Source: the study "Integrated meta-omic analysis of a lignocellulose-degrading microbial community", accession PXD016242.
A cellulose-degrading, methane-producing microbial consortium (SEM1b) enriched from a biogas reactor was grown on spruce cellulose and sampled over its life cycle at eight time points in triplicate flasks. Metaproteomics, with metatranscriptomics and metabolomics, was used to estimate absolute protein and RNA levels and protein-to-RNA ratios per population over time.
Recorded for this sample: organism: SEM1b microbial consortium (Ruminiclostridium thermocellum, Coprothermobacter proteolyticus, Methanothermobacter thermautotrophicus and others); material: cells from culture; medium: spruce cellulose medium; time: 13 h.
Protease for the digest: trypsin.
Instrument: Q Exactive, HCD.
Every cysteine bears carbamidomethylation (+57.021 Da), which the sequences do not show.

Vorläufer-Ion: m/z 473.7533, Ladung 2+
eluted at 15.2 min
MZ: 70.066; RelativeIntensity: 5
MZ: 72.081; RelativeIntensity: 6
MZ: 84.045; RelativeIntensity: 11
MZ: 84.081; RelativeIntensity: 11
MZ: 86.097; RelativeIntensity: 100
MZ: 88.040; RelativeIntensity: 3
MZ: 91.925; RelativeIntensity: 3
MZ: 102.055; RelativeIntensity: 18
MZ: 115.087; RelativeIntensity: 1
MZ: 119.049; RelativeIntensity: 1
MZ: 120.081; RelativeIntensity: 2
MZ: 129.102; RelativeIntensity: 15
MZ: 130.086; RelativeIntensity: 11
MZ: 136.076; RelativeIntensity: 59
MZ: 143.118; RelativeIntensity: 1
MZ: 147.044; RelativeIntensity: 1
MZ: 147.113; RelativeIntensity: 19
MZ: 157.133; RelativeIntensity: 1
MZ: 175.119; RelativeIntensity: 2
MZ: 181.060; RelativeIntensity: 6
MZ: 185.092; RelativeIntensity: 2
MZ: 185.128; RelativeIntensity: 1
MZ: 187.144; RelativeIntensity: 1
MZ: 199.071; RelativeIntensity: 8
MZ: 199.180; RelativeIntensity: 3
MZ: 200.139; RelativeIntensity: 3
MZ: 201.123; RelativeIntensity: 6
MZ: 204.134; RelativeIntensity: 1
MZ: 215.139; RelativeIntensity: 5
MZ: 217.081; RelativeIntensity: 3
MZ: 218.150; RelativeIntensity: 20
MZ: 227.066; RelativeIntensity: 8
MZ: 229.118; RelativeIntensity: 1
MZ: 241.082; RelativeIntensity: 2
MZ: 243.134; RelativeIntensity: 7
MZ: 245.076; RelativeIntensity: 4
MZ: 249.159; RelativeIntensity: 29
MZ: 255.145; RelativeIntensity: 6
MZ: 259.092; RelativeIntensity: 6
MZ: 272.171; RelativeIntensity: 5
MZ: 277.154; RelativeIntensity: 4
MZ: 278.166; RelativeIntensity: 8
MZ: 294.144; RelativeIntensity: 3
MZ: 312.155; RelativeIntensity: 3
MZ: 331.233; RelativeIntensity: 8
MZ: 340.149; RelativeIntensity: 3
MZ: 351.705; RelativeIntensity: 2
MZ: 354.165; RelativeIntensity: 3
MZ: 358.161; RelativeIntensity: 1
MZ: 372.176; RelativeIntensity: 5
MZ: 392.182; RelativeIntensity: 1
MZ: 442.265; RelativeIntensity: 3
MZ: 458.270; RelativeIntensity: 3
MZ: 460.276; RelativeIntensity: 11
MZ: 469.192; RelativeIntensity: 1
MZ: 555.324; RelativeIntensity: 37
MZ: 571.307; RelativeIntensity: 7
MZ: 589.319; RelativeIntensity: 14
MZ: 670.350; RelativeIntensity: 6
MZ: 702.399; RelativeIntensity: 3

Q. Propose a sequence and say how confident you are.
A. YLDPSVPR (good, 95%)

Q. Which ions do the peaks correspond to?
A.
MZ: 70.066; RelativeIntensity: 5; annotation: imm. P
MZ: 72.081; RelativeIntensity: 6; annotation: imm. V
MZ: 84.045; RelativeIntensity: 11; annotation: none
MZ: 84.081; RelativeIntensity: 11; annotation: none
MZ: 86.097; RelativeIntensity: 100; annotation: imm. L/I
MZ: 88.040; RelativeIntensity: 3; annotation: imm. D
MZ: 91.925; RelativeIntensity: 3; annotation: none
MZ: 102.055; RelativeIntensity: 18; annotation: none
MZ: 115.087; RelativeIntensity: 1; annotation: none
MZ: 119.049; RelativeIntensity: 1; annotation: none
MZ: 120.081; RelativeIntensity: 2; annotation: none
MZ: 129.102; RelativeIntensity: 15; annotation: none
MZ: 130.086; RelativeIntensity: 11; annotation: none
MZ: 136.076; RelativeIntensity: 59; annotation: imm. Y
MZ: 143.118; RelativeIntensity: 1; annotation: none
MZ: 147.044; RelativeIntensity: 1; annotation: none
MZ: 147.113; RelativeIntensity: 19; annotation: none
MZ: 157.133; RelativeIntensity: 1; annotation: none
MZ: 175.119; RelativeIntensity: 2; annotation: y1+
MZ: 181.060; RelativeIntensity: 6; annotation: none
MZ: 185.092; RelativeIntensity: 2; annotation: internal PS
MZ: 185.128; RelativeIntensity: 1; annotation: none
MZ: 187.144; RelativeIntensity: 1; annotation: none
MZ: 199.071; RelativeIntensity: 8; annotation: none
MZ: 199.180; RelativeIntensity: 3; annotation: none
MZ: 200.139; RelativeIntensity: 3; annotation: none
MZ: 201.123; RelativeIntensity: 6; annotation: internal LD-CO
MZ: 204.134; RelativeIntensity: 1; annotation: none
MZ: 215.139; RelativeIntensity: 5; annotation: none
MZ: 217.081; RelativeIntensity: 3; annotation: none
MZ: 218.150; RelativeIntensity: 20; annotation: none
MZ: 227.066; RelativeIntensity: 8; annotation: none
MZ: 229.118; RelativeIntensity: 1; annotation: internal LD
MZ: 241.082; RelativeIntensity: 2; annotation: none
MZ: 243.134; RelativeIntensity: 7; annotation: none
MZ: 245.076; RelativeIntensity: 4; annotation: none
MZ: 249.159; RelativeIntensity: 29; annotation: a2+
MZ: 255.145; RelativeIntensity: 6; annotation: y2-NH3+
MZ: 259.092; RelativeIntensity: 6; annotation: none
MZ: 272.171; RelativeIntensity: 5; annotation: y2+
MZ: 277.154; RelativeIntensity: 4; annotation: b2+
MZ: 278.166; RelativeIntensity: 8; annotation: y5++
MZ: 294.144; RelativeIntensity: 3; annotation: none
MZ: 312.155; RelativeIntensity: 3; annotation: none
MZ: 331.233; RelativeIntensity: 8; annotation: none
MZ: 340.149; RelativeIntensity: 3; annotation: none
MZ: 351.705; RelativeIntensity: 2; annotation: none
MZ: 354.165; RelativeIntensity: 3; annotation: none
MZ: 358.161; RelativeIntensity: 1; annotation: none
MZ: 372.176; RelativeIntensity: 5; annotation: none
MZ: 392.182; RelativeIntensity: 1; annotation: b3+
MZ: 442.265; RelativeIntensity: 3; annotation: none
MZ: 458.270; RelativeIntensity: 3; annotation: y4+
MZ: 460.276; RelativeIntensity: 11; annotation: none
MZ: 469.192; RelativeIntensity: 1; annotation: none
MZ: 555.324; RelativeIntensity: 37; annotation: y5+
MZ: 571.307; RelativeIntensity: 7; annotation: none
MZ: 589.319; RelativeIntensity: 14; annotation: none
MZ: 670.350; RelativeIntensity: 6; annotation: y6+
MZ: 702.399; RelativeIntensity: 3; annotation: none
Probably co-isolated: EDIEELAK, charge 2, m/z 473.74; its peaks: y1+ (147.11); y2+ (218.15); b2+ (245.08); y3+ (331.23); b3+ (358.16); y4+ (460.28); y5+ (589.32); y6+ (702.40)